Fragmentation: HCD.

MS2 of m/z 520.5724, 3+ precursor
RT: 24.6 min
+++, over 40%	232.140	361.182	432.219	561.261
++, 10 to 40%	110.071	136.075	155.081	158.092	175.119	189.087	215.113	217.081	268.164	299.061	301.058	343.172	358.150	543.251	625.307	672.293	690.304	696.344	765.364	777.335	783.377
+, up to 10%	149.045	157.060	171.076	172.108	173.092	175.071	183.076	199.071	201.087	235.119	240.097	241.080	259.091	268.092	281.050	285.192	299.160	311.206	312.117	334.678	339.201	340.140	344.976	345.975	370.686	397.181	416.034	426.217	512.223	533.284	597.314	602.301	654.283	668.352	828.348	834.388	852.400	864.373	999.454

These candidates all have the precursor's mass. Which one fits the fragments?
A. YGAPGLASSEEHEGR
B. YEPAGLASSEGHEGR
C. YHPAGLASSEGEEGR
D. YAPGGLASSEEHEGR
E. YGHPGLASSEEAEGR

Option E: YGHPGLASSEEAEGR. b and y ions with a match: 3 for A, 3 for B, 3 for C, 3 for D and 14 for E.

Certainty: almost certain, 99%
Marked peaks:
* 175.119 = y1
* 232.140 = y2
* 361.182 = y3
* 432.219 = y4
* 561.261 = y5
* 690.304 = y6
* 777.335 = y7
* 864.373 = y8
* 358.150 = b3
* 512.223 = b5
* 625.307 = b6
* 696.344 = b7
* 783.377 = b8
* 999.454 = b10
* 158.092 = y1-NH3
* 215.113 = y2-NH3
* 343.172 = y3-H2O
* 543.251 = y5-H2O
* 672.293 = y6-H2O
* 340.140 = b3-H2O
* 765.364 = b8-H2O
* 852.400 = b9-H2O
* 597.314 = a6
* 668.352 = a7
* 155.081 = internal-PG
* 157.060 = internal-SS-H2O
* 173.092 = internal-EA-CO
* 175.071 = internal-SS
* 183.076 = internal-EA-H2O
* 189.087 = internal-SE-CO
* 199.071 = internal-SE-H2O
* 201.087 = internal-EA
* 217.081 = internal-SE
* 235.119 = internal-HP
* 241.080 = internal-EE-H2O
* 259.091 = internal-EE
* 268.164 = internal-PGL
* 339.201 = internal-PGLA
* 110.071 = imm H
* 136.075 = imm Y